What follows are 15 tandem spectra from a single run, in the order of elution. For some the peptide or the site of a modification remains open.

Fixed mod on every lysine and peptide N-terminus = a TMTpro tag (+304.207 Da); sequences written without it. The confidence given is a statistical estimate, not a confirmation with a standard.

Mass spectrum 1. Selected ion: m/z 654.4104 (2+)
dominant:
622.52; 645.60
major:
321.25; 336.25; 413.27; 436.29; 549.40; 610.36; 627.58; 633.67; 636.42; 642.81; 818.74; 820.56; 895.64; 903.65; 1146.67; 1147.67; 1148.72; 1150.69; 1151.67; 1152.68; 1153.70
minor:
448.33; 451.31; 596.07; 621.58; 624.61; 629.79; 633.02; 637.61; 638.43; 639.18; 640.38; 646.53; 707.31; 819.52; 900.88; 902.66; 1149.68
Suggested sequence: KASPPTV
Estimated probability: 60%
Peak labels: 645.60 precursor-H2O^2 | 895.64 b3 | 413.27 y4 | 596.07 b6^2

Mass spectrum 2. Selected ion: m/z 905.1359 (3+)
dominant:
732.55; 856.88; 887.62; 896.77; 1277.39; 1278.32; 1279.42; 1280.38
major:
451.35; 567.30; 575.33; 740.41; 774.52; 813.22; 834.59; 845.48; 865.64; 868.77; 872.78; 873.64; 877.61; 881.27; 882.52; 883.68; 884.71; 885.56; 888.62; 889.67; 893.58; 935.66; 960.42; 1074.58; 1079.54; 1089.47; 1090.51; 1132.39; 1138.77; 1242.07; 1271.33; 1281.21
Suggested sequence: FDYDDEPEAVEESKK
Estimated probability: 90%
PTMs: only the fixed ones; Chemical formula: C102[13C]21H188N20[15N]6O41; Taxon: Homo sapiens
Peak labels: 883.68 y2 | 877.61 y10^2 | 813.22 y9^2 | 872.78 b12^2 | 960.42 b5 | 845.48 b4 | 1132.39 b14^2 | 451.35 y1 | 865.64 y2-H2O | 884.71 y2 isotope | 1089.47 b6 | 868.77 y10-H2O^2 | 567.30 b2

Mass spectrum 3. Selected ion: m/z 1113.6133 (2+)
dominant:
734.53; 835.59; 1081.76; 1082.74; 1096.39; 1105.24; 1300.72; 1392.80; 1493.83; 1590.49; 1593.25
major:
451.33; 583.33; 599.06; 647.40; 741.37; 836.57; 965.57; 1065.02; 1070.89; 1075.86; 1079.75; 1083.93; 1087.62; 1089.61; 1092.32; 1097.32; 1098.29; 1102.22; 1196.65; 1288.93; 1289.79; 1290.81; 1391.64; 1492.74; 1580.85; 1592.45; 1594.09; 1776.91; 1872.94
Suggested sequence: DVQSPGFLNEPLSSK
Estimated probability: 90%
PTMs: only the fixed ones; Chemical formula: C87[13C]14H162N20[15N]4O31; Taxon: Homo sapiens
Peak labels: 835.59 y5 | 734.53 b4 | 836.57 y5 isotope | 451.33 y1 | 647.40 b3 | 1492.74 y11 | 1391.64 b10

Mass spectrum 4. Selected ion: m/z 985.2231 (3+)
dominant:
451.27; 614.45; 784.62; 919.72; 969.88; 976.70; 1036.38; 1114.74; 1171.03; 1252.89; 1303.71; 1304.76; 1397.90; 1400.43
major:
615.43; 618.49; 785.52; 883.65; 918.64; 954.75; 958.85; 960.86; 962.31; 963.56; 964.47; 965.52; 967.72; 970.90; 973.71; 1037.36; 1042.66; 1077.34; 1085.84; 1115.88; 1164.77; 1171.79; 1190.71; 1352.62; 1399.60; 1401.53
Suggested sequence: DVLQSASGQLPATAALNEVGIYK
Estimated probability: 90%
PTMs: only the fixed ones; Chemical formula: C119[13C]14H219N29[15N]4O41; Taxon: Homo sapiens
Peak labels: 614.45 y2 | 451.27 y1 | 1036.38 b18^2 | 1171.03 b21^2 | 784.62 y4 | 1303.71 b10 | 1085.84 b19^2 | 883.65 y5 | 918.64 b6 | 1190.71 b9 | 785.52 y4 isotope | 615.43 y2 isotope

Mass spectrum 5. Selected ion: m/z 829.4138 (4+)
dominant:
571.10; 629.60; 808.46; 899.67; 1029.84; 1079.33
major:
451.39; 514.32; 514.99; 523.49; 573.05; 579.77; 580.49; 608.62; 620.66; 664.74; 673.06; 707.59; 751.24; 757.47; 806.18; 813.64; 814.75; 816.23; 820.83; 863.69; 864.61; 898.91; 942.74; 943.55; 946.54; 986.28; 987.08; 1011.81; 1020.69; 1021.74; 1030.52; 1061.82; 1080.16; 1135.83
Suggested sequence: FSFSGNTLVSSSADPEGHFETPIWIER
Estimated probability: 90%
PTMs: only the fixed ones; Chemical formula: C144[13C]7H221N35[15N]2O47; Taxon: Homo sapiens
Peak labels: 1029.84 y18^2 | 1079.33 y19^2 | 986.28 y17^2 | 942.74 y16^2 | 863.69 y14^2 | 898.91 y15^2 | 806.18 y13^2 | 757.47 y12^2 or y20^3 | 1020.69 y18-H2O^2 | 1135.83 y20^2 | 813.64 y6

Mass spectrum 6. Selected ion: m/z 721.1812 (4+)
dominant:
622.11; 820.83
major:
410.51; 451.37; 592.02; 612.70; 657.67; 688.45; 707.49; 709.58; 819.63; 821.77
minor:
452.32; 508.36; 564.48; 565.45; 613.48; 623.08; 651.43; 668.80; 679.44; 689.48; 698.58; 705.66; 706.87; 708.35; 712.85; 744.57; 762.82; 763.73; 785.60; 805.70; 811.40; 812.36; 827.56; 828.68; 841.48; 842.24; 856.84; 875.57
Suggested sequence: VANVPNTSLLVNIPQPTPASLK
Estimated probability: 90%
PTMs: only the fixed ones; Chemical formula: C118[13C]14H223N29[15N]4O37; Taxon: Homo sapiens
Peak labels: 820.83 b13^2 | 622.11 y9^2 | 451.37 y1 | 657.67 b10^2 | 410.51 y5^2 | 688.45 b4 | 819.63 y5 | 785.60 b5 | 841.48 y13^2 | 564.48 y2 | 452.32 y1 isotope | 651.43 y3

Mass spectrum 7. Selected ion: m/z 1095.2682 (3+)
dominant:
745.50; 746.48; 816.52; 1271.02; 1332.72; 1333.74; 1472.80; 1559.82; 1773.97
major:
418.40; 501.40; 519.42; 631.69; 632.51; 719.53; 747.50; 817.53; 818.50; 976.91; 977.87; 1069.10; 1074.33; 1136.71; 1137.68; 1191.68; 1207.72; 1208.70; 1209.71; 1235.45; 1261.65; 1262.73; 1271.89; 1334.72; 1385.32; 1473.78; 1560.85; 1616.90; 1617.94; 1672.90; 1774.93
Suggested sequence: TVESGLEVAAAPSVTPQAGTALLAPFPTQR
Estimated probability: 60%
Peak labels: 745.50 y6 | 1332.72 b11 | 816.52 y7 | 1261.65 b10 | 1074.33 y22-H2O^2 | 976.91 y19^2 | 501.40 y4

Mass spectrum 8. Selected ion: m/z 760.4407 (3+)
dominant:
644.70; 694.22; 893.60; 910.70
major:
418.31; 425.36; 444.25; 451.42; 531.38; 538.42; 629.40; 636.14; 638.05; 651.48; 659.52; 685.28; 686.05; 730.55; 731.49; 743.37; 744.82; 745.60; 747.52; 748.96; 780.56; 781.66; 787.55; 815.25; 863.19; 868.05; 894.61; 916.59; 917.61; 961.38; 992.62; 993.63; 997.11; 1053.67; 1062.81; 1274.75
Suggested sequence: LLQAGEENQVLELLIHR
Estimated probability: 99%
PTMs: only the fixed ones; Chemical formula: C95[13C]7H172N26[15N]2O30; Taxon: Homo sapiens
Peak labels: 694.22 b10^2 | 644.70 b9^2 | 893.60 y7 | 659.52 b3 | 730.55 b4 | 815.25 b12^2 | 651.48 y5 | 916.59 b6 | 538.42 y4 | 780.56 y6 | 992.62 y8 | 531.38 b2 | 787.55 b5 | 425.36 y3 | 731.49 b4 isotope | 418.31 b1

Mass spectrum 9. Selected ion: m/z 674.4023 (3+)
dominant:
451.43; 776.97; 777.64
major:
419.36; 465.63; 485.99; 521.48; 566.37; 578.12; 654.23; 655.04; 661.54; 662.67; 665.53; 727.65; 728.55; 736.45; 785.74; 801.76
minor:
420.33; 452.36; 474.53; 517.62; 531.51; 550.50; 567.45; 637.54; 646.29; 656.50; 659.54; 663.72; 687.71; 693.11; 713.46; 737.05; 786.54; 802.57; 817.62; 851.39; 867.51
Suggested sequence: VLPWLGAIDDSVK
Estimated probability: 90%
PTMs: only the fixed ones; Chemical formula: C82[13C]14H155N17[15N]4O25; Taxon: Homo sapiens
Peak labels: 451.43 y1 | 776.97 b12-H2O^2 | 578.12 b8^2 | 521.48 b7^2 | 736.45 b11^2 | 485.99 b6^2 | 550.50 y2 | 452.36 y1 isotope | 867.51 y5 | 637.54 y3 | 517.62 b2 or y7-H2O^2 | 693.11 b10^2

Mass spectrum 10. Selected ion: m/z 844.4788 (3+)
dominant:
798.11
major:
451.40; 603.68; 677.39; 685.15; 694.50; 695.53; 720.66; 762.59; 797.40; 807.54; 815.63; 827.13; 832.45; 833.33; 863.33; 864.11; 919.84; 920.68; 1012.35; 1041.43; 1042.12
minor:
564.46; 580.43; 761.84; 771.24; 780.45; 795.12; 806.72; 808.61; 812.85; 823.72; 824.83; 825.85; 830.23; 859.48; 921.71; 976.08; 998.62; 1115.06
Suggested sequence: TISAQDTLAYATALLNEK
Estimated probability: 90%
PTMs: only the fixed ones; Chemical formula: C100[13C]14H189N23[15N]4O36; Taxon: Homo sapiens
Peak labels: 694.50 y3 | 1041.43 b17^2 | 863.33 b14^2 | 451.40 y1 | 920.68 y5 | 685.15 b10^2 | 603.68 b9^2 | 807.54 y4 | 720.66 b11^2 | 695.53 y3 isotope | 677.39 b4 | 771.24 b12^2 | 580.43 y2 | 921.71 y5 isotope | 806.72 y12^2 or b13^2 | 808.61 y4 isotope

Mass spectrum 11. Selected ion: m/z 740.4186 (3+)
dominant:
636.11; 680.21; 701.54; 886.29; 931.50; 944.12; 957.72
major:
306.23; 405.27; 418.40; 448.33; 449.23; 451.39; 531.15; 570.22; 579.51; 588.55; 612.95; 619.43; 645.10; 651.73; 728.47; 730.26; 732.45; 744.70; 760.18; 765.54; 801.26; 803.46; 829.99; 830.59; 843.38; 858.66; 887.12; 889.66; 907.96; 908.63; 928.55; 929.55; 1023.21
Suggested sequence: LPSVPFETIQALDVVMR
Estimated probability: 99%
PTMs: only the fixed ones; Chemical formula: C95[13C]7H168N22[15N]2O28S; Taxon: Homo sapiens
Peak labels: 636.11 b9-H2O^2 | 957.72 b15^2 | 701.54 b4 | 931.50 y8 | 801.26 b12^2 | 619.43 y5 | 907.96 b14^2 | 744.70 b11^2 | 732.45 y6 | 803.46 y7 | 579.51 b8-H2O^2 | 760.18 y13^2 | 418.40 b1 | 405.27 y3 | 306.23 y2 | 588.55 b8^2 | 1023.21 b16^2 | 858.66 b13^2 | 645.10 b9^2

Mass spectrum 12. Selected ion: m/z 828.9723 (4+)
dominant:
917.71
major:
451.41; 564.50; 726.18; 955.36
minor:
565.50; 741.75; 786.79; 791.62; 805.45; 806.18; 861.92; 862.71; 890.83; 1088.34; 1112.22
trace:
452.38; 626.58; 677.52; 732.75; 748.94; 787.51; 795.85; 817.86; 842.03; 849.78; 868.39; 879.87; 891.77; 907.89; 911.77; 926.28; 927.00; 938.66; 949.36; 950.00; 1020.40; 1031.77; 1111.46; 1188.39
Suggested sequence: TFPTHPYFSVQLGPGQLSLFNLLK
Estimated probability: 90%
PTMs: only the fixed ones; Chemical formula: C146[13C]14H244N32[15N]4O39; Taxon: Homo sapiens
Peak labels: 564.50 y2 | 451.41 y1 | 890.83 b13^2 | 791.62 y4 | 1088.34 b17^2 | 565.50 y2 isotope | 1031.77 b16^2 | 677.52 y3 | 452.38 y1 isotope | 938.66 y5 | 1188.39 b19^2

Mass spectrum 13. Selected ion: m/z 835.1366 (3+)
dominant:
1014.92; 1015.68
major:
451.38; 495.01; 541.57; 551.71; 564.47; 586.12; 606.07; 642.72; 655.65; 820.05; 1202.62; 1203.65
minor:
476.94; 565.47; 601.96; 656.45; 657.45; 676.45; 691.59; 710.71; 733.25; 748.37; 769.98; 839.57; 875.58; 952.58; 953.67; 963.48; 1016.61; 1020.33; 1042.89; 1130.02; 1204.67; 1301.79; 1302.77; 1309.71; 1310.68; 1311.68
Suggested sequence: SQVQQLISLPMWMGLQLAR
Estimated probability: 60%
Peak labels: 495.01 b6^2 | 1202.62 y10 | 1130.02 b17^2 | 952.58 b14^2 | 1301.79 b9 | 601.96 y10^2 | 875.58 b5 | 1302.77 b9 isotope

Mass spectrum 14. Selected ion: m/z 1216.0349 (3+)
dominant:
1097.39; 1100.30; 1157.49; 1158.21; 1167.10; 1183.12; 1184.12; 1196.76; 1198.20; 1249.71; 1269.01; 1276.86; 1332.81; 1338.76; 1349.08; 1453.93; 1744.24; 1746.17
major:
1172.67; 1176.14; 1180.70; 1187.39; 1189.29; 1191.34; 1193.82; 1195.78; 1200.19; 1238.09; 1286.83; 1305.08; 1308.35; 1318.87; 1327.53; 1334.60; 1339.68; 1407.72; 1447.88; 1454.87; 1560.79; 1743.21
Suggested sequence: IKEDEDDKTVLDLAVVLFETATLR
Estimated probability: 90%
PTMs: only the fixed ones; Chemical formula: C145[13C]21H276N32[15N]6O51; Taxon: Homo sapiens
Peak labels: 1349.08 b16^2 | 1332.81 y12 | 1097.39 y17^2 | 1338.76 b6 | 1453.93 b7 | 1100.30 b11^2 | 1249.71 b14^2 | 1276.86 y20^2 | 1454.87 b7 isotope | 1447.88 y13 | 1334.60 y21^2 | 1339.68 b6 isotope | 1560.79 y14

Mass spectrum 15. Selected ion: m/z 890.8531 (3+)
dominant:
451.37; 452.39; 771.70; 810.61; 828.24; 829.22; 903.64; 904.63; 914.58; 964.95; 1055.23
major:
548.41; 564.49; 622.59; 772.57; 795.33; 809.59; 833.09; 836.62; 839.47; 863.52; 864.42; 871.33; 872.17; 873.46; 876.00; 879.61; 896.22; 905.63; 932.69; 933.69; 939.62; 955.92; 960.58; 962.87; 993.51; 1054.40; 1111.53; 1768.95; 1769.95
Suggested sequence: FPFIPM(ox)PLDYILPELLK
Estimated probability: 90%
PTMs: oxidation on M6; Chemical formula: C119[13C]14H206N20[15N]4O30S; Taxon: Homo sapiens
Peak labels: 828.24 b11^2 | 451.37 y1 | 903.64 y5 | 771.70 b10^2 | 809.59 b4 or y11^2 | 564.49 y2 | 1054.40 b15^2

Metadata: Sample origin: Homo sapiens. Recorded for this sample: strain: HEK293T; material: cultured cells; extract: AHA-labelled newly synthesized proteins, streptavidin enrichment. The peptides come from proteins digested with trypsin. Spectra were acquired by CID fragmentation; the instrument was Orbitrap Fusion Lumos. Expect fragment mass errors of up to 0.5 m/z.